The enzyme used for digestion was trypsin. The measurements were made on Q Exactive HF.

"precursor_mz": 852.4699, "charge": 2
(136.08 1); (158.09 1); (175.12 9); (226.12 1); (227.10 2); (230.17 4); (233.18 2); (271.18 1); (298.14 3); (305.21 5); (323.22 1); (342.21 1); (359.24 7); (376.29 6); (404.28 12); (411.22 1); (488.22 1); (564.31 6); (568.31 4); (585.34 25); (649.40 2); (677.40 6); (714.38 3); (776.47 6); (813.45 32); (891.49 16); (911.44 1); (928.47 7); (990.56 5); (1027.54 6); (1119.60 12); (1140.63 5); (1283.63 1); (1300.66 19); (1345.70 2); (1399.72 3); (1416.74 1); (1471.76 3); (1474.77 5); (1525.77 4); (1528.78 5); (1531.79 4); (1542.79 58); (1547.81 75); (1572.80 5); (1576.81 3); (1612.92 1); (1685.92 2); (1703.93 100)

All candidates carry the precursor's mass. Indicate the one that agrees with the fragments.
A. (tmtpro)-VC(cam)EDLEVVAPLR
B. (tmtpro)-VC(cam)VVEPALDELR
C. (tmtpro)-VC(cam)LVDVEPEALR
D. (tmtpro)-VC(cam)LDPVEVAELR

Option C, (tmtpro)-VC(cam)LVDVEPEALR.

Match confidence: secure
What each peak is: y1-NH3 (158.09), y1 (175.12), int(EP) (227.10), y2-NH3 (271.18), int(PEA) (298.14), intact tag (305.21), y3-NH3 (342.21), y3 (359.24), a1 (376.29), b1 (404.28), int(PEAL) (411.22), int(C(cam)LVD) (488.22), b2 (564.31), y5-NH3 (568.31), y5 (585.34), a3 (649.40), b3 (677.40), y6 (714.38), b4 (776.47), y7 (813.45), b5 (891.49), y8-NH3 (911.44), y8 (928.47), b6 (990.56), y9 (1027.54), b7 (1119.60), y10 (1140.63), y11-NH3 (1283.63), y11 (1300.66), b9 (1345.70), b10 (1416.74), precursor (1703.93)